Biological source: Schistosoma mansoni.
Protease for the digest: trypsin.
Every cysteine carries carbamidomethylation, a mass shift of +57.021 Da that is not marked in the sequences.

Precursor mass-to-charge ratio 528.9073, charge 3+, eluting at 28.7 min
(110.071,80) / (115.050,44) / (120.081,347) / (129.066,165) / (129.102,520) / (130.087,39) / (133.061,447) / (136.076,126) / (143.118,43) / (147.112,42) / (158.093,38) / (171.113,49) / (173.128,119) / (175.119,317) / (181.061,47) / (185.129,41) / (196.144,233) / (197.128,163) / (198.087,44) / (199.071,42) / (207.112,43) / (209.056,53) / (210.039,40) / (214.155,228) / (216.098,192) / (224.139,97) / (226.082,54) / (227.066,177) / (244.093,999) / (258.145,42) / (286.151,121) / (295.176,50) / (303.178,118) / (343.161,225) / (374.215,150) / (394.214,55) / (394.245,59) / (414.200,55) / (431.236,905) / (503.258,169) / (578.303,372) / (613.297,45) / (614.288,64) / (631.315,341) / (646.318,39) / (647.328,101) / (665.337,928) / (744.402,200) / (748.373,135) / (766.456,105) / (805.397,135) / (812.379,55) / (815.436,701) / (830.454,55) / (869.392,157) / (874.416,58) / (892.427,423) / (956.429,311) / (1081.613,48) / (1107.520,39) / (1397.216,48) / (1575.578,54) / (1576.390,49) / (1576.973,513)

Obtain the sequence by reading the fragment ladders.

Precursor neutral mass is 1583.700 Da (m/z 528.9073, charge state 3+).

y ladder from the C-terminus, baseline water + proton = 19.018:
y1 175.119: +156.101 = R
y2 303.178: +128.059 = Q
y3 374.215: +71.037 = A
y4 431.236: +57.021 = G
y5 578.303: +147.067 = F
y6 665.337: +87.034 = S
y7 812.379: +147.042 = M(+15.99)
y8 869.392: +57.013 = G
y9 956.429: +87.037 = S
MH+ - last y ion: 628.28 = an unread stretch

b ladder as read from the N-terminus, with a proton (1.007) as the base:
b2 244.093: +243.086 = possibly D + Q, or E + N, or G + W (order not shown)
b3 343.161: +99.068 = V
b4 414.200: +71.039 = A

Given the precursor mass, the b ion at 414.200 and the y ion at 956.429 break bonds that are 215.09 apart: possibly N + T, or Q + S (order not shown)

These steps get as far as (243.086 Da)VA(215.09 Da)SGM[Oxidation]SFGAQR, leaving the gaps open.

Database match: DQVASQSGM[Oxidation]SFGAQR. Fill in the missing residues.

DQ accounts for the 243.086 gap (calc. 243.086).
SQ accounts for the 215.09 gap (calc. 215.091).
Its calculated mass is 1583.700 Da, and the precursor gives 1583.700.

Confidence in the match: very high, 99%
Ions assigned: F immonium 120.081, int(GA) 129.066, int(VA-CO) 143.118, y1-NH3 158.093, int(VA) 171.113, y1 175.119, a2 216.098, b2-H2O 226.082, b2-NH3 227.066, b2 244.093, int(VAS) 258.145, y2-NH3 286.151, y2 303.178, b3 343.161, y3 374.215, b4 414.200, y4 431.236, y5 578.303, y6-H2O 647.328, y6 665.337, y7-CH4SO 748.373, y8-CH4SO 805.397, y7 812.379, y8 869.392, y9-CH4SO 892.427, y9 956.429, y11-CH4SO 1107.520
Likely also present: QIALQEAQR [z=2] - y4 503.258, y5 631.315, y6 744.402, y7 815.436